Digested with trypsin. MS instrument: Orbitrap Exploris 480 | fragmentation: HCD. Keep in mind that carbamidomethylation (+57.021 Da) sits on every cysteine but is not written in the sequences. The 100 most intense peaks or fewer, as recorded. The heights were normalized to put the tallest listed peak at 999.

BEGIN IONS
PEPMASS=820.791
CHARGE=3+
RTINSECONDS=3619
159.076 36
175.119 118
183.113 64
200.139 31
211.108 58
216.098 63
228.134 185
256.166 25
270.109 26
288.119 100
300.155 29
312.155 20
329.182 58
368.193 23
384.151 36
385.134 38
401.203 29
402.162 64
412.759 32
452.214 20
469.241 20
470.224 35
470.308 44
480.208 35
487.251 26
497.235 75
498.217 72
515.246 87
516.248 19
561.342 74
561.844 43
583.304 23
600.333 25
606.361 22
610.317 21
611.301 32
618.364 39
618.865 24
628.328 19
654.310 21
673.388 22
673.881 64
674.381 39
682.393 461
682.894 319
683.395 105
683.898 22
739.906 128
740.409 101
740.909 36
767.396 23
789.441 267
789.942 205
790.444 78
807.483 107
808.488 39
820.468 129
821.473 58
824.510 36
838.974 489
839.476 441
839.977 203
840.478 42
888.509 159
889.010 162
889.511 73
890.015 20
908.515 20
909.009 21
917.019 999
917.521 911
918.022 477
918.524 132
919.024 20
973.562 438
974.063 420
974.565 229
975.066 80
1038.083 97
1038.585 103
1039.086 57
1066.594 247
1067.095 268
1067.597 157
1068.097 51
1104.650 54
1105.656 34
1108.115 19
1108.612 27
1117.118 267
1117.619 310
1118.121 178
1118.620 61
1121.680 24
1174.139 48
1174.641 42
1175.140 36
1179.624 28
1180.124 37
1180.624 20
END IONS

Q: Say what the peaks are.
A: 159.076 [int(TG)] | 175.119 [y1] | 200.139 [a2] | 211.108 [b2-NH3] | 216.098 [int(NT)] | 228.134 [b2] | 256.166 [int(GVV)] | 270.109 [int(TGE-H2O)] | 288.119 [int(TGE)] | 300.155 [int(GEI)] | 312.155 [b3-NH3] | 329.182 [b3] | 368.193 [b4-H2O] | 401.203 [int(TGEI)] | 402.162 [int(NTGE)] | 412.759 [y7²⁺] | 470.308 [y4] | 487.251 [a5] | 497.235 [b5-H2O] | 498.217 [b5-NH3] | 515.246 [b5] | 516.248 [b5 13C] | 561.342 [y10²⁺] | 561.844 [y10²⁺ 13C] | 600.333 [a6] | 610.317 [b6-H2O] | 611.301 [b6-NH3] | 618.364 [y11²⁺] | 618.865 [y11²⁺ 13C] | 628.328 [b6] | 673.388 [y12-H2O²⁺] | 673.881 [y12-NH3²⁺] | 674.381 [y12-NH3²⁺ 13C] | 682.393 [y12²⁺] | 682.894 [y12²⁺ 13C] | 683.395 [y12²⁺ 13C2] | 683.898 [y12²⁺ 13C3] | 739.906 [y13²⁺] | 740.409 [y13²⁺ 13C] | 740.909 [y13²⁺ 13C2] | 767.396 [b8-NH3] | 789.441 [y14²⁺] | 789.942 [y14²⁺ 13C] | 790.444 [y14²⁺ 13C2] | 807.483 [y7-NH3] | 808.488 [y7-NH3 13C] | 824.510 [y7] | 838.974 [y15²⁺] | 839.476 [y15²⁺ 13C] | 839.977 [y15²⁺ 13C2] | 840.478 [y15²⁺ 13C3] | 888.509 [y16²⁺] | 889.010 [y16²⁺ 13C] | 889.511 [y16²⁺ 13C2] | 890.015 [y16²⁺ 13C3] | 908.515 [y17-NH3²⁺] | 909.009 [y17-NH3²⁺ 13C] | 917.019 [y17²⁺] | 917.521 [y17²⁺ 13C] | 918.022 [y17²⁺ 13C2] | 918.524 [y17²⁺ 13C3] | 973.562 [y18²⁺] | 974.063 [y18²⁺ 13C] | 974.565 [y18²⁺ 13C2] | 975.066 [y18²⁺ 13C3] | 1038.083 [y19²⁺] | 1038.585 [y19²⁺ 13C] | 1039.086 [y19²⁺ 13C2] | 1066.594 [y20²⁺] | 1067.095 [y20²⁺ 13C] | 1067.597 [y20²⁺ 13C2] | 1068.097 [y20²⁺ 13C3] | 1104.650 [y10-NH3] | 1105.656 [y10-NH3 13C] | 1108.115 [y21-H2O²⁺] | 1108.612 [y21-H2O²⁺ 13C] | 1117.118 [y21²⁺] | 1117.619 [y21²⁺ 13C] | 1118.121 [y21²⁺ 13C2] | 1118.620 [y21²⁺ 13C3] | 1121.680 [y10] | 1174.139 [y22²⁺] | 1174.641 [y22²⁺ 13C] | 1175.140 [y22²⁺ 13C2]

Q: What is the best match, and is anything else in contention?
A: LNTGEIGVVVDQNPSIPTRPVVR - confident

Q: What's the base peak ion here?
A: mz=917.019; ion=y17²⁺; description=the last 17 residues (GVVVDQNPSIPTRPVVR), charge 2+

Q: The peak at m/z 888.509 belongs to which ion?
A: m/z 888.509 = y16²⁺; the last 16 residues (VVVDQNPSIPTRPVVR), charge 2+.

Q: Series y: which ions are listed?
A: y1, y4, y7, y10, y11, y12, y13, y14, y15, y16, y17, y18, y19, y20, y21 and y22.

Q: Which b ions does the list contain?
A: b2, b3, b5 and b6.